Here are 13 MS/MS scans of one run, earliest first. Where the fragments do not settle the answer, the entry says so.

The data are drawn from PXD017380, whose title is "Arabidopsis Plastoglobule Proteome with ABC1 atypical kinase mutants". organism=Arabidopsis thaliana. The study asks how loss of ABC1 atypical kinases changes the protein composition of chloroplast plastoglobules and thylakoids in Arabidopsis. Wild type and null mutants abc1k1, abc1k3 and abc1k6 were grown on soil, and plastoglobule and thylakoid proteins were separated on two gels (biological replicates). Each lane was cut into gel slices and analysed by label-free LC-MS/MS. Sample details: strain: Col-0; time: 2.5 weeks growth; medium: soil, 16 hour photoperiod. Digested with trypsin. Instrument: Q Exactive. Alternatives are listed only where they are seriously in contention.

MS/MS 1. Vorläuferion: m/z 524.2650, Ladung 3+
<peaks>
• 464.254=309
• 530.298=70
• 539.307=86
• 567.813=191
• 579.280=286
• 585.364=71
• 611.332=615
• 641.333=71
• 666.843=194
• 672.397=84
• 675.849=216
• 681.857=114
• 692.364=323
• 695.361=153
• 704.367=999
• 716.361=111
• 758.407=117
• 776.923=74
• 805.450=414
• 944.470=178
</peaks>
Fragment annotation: y4 464.254, y5 +D 579.280, y6 +I 692.364, y7 +L 805.450, y9^2+ +SK(+57.02) 539.307, y10^2+ +G 567.813, y11^2+ +S 611.332, y12^2+ +E 675.849, y13^2+ +G 704.367, y9-H2O^2+ 530.298, y12-H2O^2+ 666.843, y13-H2O^2+ 695.361
Sequence: YGESGSK(+57.02)LIDMSVK
How sure: medium, 70%
Runners-up: other (very low, 30%)

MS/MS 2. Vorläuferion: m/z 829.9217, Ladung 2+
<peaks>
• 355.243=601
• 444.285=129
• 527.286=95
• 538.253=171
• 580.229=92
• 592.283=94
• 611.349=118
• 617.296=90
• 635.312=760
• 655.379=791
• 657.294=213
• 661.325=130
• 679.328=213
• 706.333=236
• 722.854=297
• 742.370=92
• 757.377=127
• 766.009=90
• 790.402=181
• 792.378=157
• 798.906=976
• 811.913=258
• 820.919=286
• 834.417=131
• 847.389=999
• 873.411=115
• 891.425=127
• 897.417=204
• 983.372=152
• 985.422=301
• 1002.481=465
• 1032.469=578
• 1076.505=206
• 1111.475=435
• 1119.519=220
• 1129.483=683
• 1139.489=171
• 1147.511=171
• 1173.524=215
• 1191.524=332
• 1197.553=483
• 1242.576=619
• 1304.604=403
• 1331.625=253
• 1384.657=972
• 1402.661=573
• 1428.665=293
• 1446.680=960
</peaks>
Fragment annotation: y4 444.285, y7 +PGG 655.379, y9 +PD(+23.96) 891.425, y11 +GQ 1076.505, y12 +D 1191.524, y13 +I 1304.604, y15 +AA 1446.680, y9-H2O 873.411, y12-H2O 1173.524, y14-H2O^2+ 679.328, y15-H2O 1428.665, b13-H2O 1197.553, p-H2O^2+ 820.919
Sequence: LVAAIDGQPDPGGPTVK, carrying an aluminium ion in place of three protons (+23.958 Da) at an undetermined site
How sure: low, 40%
Runners-up: other (low, 60%)

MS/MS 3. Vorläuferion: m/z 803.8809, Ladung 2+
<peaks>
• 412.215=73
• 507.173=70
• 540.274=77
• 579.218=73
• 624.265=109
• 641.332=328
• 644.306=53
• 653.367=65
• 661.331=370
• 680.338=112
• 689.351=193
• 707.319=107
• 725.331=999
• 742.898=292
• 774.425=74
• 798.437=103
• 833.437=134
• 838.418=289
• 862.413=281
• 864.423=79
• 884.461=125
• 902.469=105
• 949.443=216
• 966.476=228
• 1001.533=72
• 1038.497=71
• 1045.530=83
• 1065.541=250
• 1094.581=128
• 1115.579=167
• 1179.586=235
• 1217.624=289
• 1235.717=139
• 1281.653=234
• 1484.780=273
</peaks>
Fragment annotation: y6 725.331, y7 +L 838.418, y8 +Q 966.476, y9 +V 1065.541, y10 +N 1179.586, y12^2+ +PT 689.351, y8-NH3 949.443, y12-H2O^2+ 680.338, b6-NH3 624.265, b8-H2O 864.423, int(PTNVQL) 653.367
Sequence: DNPTNVQLP(+15.99)GMYNK
How sure: low, 55%
Runners-up: DNPTNVQLPGM(+15.99)YNK (very low, 35%)

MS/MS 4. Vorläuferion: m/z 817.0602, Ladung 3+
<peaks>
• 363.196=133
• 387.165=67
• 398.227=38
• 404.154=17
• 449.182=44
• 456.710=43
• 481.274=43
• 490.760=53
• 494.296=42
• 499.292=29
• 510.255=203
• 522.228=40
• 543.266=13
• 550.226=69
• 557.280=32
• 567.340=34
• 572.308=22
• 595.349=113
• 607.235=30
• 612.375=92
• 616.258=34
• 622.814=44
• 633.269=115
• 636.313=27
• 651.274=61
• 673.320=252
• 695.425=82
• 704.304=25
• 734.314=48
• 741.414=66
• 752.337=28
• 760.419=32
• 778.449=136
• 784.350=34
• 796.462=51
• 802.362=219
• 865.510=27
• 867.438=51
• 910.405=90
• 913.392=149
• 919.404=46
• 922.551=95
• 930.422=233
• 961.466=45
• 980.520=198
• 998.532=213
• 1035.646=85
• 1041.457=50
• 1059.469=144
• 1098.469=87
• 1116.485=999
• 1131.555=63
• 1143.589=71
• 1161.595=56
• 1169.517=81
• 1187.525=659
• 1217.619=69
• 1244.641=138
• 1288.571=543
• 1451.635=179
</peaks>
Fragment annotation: y4 510.255, y5 +Y 673.320, y6 +E 802.362, y7 +Q 930.422, y8 +E 1059.469, y9 +G 1116.485, y10 +A 1187.525, y11 +T 1288.571, y12 +Y 1451.635, y15^2+ +PSW(+15.99) 919.404, b6 612.375, b8 +PS 796.462, b9 +W(+15.99) 998.532, b10 +Y 1161.595, y6-H2O 784.350, y7-NH3 913.392, y7-H2O^2+ 456.710, y8-H2O 1041.457, y9-H2O 1098.469, y10-H2O 1169.517, b5-NH3 494.296, b6-NH3 595.349, b8-H2O 778.449, b9-H2O 980.520, b10-H2O 1143.589, b11-H2O 1244.641, int(PSW(+15.99)) 387.165, int(PSW(+15.99)Y) 550.226, int(PSW(+15.99)YT) 651.274
Sequence: IGILNTPSW(+15.99)YTAGEQEYFTDK
How sure: medium, 75%
Runners-up: other (very low, 25%)

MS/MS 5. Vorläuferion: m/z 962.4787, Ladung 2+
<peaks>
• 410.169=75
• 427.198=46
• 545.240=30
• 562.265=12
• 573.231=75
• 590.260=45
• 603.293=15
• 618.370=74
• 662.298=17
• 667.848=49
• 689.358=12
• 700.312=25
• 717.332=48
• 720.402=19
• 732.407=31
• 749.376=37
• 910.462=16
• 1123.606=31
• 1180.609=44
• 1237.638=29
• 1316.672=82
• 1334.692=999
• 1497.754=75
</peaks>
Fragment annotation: y6 618.370, y7 +N 732.407, y10 +PFF 1123.606, y11 +G 1180.609, y12 +G 1237.638, y13 +P 1334.692, y13^2+ 667.848, y14 +Y 1497.754, y14^2+ 749.376, b5 427.198, b6 +Y 590.260, b5-NH3 410.169, b6-NH3 573.231, a6 562.265, int(PFFNP) 603.293
Sequence: SGNPAYPGGPFFNPLGFGK
How sure: fairly high, 90%
Monoisotopic mass: 1922.9315 Da
Precursor error: +5.9 ppm
Matched intensity: 87%
Bonds covered: 7 of 18
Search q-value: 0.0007
Organism: Arabidopsis thaliana
Peptide ends: one end was not made by the enzyme

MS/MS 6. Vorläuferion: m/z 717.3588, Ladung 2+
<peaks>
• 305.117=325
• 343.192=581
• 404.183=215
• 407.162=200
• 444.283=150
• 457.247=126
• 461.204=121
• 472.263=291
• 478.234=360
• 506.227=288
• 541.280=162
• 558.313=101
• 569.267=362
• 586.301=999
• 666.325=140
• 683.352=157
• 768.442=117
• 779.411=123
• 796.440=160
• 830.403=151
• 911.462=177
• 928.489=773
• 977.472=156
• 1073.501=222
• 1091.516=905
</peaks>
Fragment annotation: y9 928.489, b5 506.227, b9 830.403, b10 +F 977.472, b11 +N 1091.516, y9-NH3 911.462, b11-H2O 1073.501, int(PGGIFN) 586.301
Sequence: GEVGYPGGIFNPLN
How sure: fairly high, 90%
Monoisotopic mass: 1432.6987 Da
Precursor error: +3.0 ppm
Matched intensity: 50%
Bonds covered: 4 of 13
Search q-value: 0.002
Peptide ends: one end was not made by the enzyme

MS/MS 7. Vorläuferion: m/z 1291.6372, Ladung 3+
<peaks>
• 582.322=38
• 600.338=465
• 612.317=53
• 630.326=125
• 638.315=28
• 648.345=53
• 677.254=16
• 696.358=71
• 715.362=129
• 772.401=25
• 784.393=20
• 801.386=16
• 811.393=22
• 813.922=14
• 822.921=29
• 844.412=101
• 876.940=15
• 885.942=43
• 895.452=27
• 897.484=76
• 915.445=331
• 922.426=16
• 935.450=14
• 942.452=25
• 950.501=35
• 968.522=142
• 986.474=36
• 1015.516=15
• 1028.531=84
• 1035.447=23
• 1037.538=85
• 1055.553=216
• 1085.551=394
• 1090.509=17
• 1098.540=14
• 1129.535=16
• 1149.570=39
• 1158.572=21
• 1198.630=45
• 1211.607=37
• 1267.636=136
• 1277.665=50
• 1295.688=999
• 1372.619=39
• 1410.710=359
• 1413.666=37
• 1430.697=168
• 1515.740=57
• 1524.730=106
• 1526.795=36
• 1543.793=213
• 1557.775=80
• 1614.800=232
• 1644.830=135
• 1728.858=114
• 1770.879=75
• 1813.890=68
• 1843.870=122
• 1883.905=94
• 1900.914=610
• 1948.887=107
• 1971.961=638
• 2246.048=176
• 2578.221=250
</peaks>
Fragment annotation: y5 600.338, y6 +D 715.362, y7 +E 844.412, y8 +A 915.445, y9 +L 1028.531, y10 +G 1085.551, y11 +L 1198.630, y12 +P 1295.688, y12^2+ 648.345, y13 +D 1410.710, y14 +F 1557.775, y15 +G 1614.800, y16 +N 1728.858, y17 +D 1843.870, y17^2+ 922.426, y18 +G 1900.914, y19 +A 1971.961, y19^2+ 986.474, b5 630.326, b7 +PG 784.393, b8 +L 897.484, b9 +A 968.522, b10 +S 1055.553, b12 +PD 1267.636, b13 +Y 1430.697, b14 +L 1543.793, b14^2+ 772.401, b15 +T 1644.830, b15^2+ 822.921, b20^2+ 1015.516, b23^2+ +DNG 1158.572, b25 +FD 2578.221, y5-H2O 582.322, y12-H2O 1277.665, y18-NH3^2+ 942.452, b5-H2O 612.317, b9-H2O 950.501, b10-H2O 1037.538, b13-NH3 1413.666, b15-H2O^2+ 813.922, b17-H2O 1770.879, b17-H2O^2+ 885.942, b23-H2O^2+ 1149.570
Sequence: KGEW(+15.99)LPGLASPDYLTGSLAGDNGFDPLGLAEDPENLK
How sure: medium, 70%
Runners-up: other (very low, 30%)

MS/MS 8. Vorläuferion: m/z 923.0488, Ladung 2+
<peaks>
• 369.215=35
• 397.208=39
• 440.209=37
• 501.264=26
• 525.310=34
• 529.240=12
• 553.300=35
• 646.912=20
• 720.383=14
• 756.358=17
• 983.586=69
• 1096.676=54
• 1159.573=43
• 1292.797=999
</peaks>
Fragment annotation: y9 983.586, y10 +I 1096.676, y12 +PV 1292.797, y12^2+ 646.912, b5 440.209, b6 +I 553.300, int(PDAI) 397.208
Sequence: GVPDAIPVIGSPLVELLR
How sure: low, 60%
Runners-up: other (low, 40%)

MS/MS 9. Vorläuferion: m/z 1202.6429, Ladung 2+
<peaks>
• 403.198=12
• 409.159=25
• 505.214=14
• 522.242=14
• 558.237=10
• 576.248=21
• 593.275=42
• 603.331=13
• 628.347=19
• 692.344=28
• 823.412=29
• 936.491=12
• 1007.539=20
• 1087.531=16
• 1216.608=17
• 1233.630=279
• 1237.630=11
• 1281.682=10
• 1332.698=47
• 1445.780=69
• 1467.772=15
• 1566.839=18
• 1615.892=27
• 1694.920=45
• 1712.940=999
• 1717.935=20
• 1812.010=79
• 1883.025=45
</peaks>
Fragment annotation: y5 603.331, y7 +GY 823.412, y8 +L 936.491, y9 +A 1007.539, y11 +PE 1233.630, y12 +V 1332.698, y13 +L 1445.780, y15 +GI 1615.892, y16 +P 1712.940, y17 +V 1812.010, y18 +A 1883.025, b3 +W(+3.99)AM(+15.99) 409.159, b4 +L 522.242, b5 +A 593.275, b6 +V 692.344, y11-NH3 1216.608, y16-H2O 1694.920, b6-CH4SO 628.347
Sequence: W(+3.99)AM(+15.99)LAVPGILVPEALGYGNWVK
How sure: fairly high, 85%
Runners-up: other (very low, 15%)
Monoisotopic mass: 2403.2661 Da
Precursor error: +2.2 ppm
Matched intensity: 93%
Bonds covered: 12 of 21
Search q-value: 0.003
Organism: Arabidopsis thaliana

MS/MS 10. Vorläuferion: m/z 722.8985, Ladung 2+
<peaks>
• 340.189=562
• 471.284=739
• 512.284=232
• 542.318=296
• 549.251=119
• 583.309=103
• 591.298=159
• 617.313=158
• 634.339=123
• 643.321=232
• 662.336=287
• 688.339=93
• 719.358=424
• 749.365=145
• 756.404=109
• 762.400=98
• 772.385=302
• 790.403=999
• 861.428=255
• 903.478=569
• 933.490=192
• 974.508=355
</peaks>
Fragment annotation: y4 471.284, y5 +A 542.318, b6 591.298, b7 +A 662.336, b8 +G 719.358, b9 +A 790.403, b10 +I 903.478, b11 +A 974.508, b9-H2O 772.385, a7 634.339, a9 762.400, int(PEI) 340.189
Sequence: FAMLGAAGAIAPEIL
How sure: fairly high, 90%
Monoisotopic mass: 1443.7796 Da
Precursor error: +2.0 ppm
Matched intensity: 75%
Bonds covered: 6 of 14
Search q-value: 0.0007
Peptide ends: one end was not made by the enzyme

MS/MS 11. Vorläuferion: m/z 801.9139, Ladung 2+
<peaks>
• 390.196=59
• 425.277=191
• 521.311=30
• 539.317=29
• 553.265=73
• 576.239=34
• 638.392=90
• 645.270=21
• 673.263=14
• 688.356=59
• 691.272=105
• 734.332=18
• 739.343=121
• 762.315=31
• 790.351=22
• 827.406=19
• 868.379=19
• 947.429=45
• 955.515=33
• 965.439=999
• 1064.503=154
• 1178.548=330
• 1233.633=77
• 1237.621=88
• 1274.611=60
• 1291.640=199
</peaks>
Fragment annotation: y4 390.196, y5 +Y 553.265, y6 +W 739.343, y7 +E 868.379, y8 +P 965.439, y9 +V 1064.503, y10 +N 1178.548, y11 +I 1291.640, b4 425.277, b5 +N 539.317, b6 +V 638.392, y8-H2O 947.429, y11-NH3 1274.611, b5-H2O 521.311, int(PEWYD) 691.272, int(PEWYDA) 762.315
Sequence: (+27.99)-IGIINVPEWYDAGK
How sure: medium, 80%
Runners-up: other (very low, 20%)

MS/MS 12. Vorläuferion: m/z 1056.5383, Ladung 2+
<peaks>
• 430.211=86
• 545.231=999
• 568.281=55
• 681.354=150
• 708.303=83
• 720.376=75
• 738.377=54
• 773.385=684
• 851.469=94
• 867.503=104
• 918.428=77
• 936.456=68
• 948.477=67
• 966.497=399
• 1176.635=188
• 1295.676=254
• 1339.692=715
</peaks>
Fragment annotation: y8 773.385, y9 +Y 936.456, b8 681.354, b9 +G 738.377, b10 +L 851.469, b11 +D 966.497, b13 +PL 1176.635, b14 +Y 1339.692, y9-H2O 918.428, b9-H2O 720.376, b11-H2O 948.477, int(PGGAF) 430.211
Sequence: IGGGPLGEGLDPLYPGGAFDPL
How sure: fairly high, 90%
Monoisotopic mass: 2111.0575 Da
Precursor error: +2.1 ppm
Matched intensity: 64%
Bonds covered: 6 of 21
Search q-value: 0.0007
Peptide ends: one end was not made by the enzyme

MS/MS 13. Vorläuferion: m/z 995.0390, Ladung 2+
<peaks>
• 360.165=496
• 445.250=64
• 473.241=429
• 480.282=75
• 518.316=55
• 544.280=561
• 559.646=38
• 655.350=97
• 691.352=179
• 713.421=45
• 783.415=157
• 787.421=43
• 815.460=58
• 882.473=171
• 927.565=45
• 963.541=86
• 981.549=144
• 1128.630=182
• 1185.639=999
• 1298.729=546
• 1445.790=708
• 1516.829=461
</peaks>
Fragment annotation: y6 655.350, y7 +Q 783.415, y8 +V 882.473, y9 +V 981.549, y10 +F 1128.630, y11 +G 1185.639, y12 +L 1298.729, y13 +F 1445.790, y14 +A 1516.829, y15^2+ +L 815.460, b3 +(+27.99)-LAM(+15.99) 360.165, b4 +L 473.241, b5 +A 544.280, b6 +F 691.352, y9-H2O 963.541, b5-CH4SO 480.282, a4 445.250
Sequence: (+27.99)-LAM(+15.99)LAFLGFVVQHNVTGK
How sure: fairly high, 90%
Monoisotopic mass: 1988.0554 Da
Precursor error: +4.1 ppm
Matched intensity: 96%
Bonds covered: 10 of 17
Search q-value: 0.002